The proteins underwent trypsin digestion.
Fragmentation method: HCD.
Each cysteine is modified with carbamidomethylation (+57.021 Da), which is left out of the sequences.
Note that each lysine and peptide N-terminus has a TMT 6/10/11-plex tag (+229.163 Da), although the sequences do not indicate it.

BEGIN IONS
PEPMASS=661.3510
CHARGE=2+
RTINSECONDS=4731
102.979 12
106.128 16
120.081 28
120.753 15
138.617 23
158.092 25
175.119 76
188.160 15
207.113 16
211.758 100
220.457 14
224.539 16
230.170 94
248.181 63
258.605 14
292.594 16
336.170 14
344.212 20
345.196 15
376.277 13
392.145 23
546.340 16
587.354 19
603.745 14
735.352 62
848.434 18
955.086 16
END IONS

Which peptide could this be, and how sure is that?
NFEDIVAER
Posterior probability: 98%

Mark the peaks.
y1+	175.119
y5+	587.354
b1+	344.212
b4+	735.352
b5+	848.434
y1-NH3+	158.092
internal-FED	392.145
imm(F)	120.081
whole tag	230.170

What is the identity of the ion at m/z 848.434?
Peak m/z 848.434 -> b5+: the first 5 residues (NFEDI), charge 1+.

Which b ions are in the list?
b1, b4 and b5.

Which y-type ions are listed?
y1 and y5.

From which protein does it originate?
CWF19-like protein 2 (CWF19L2, Q2TBE0), residues 250 to 258.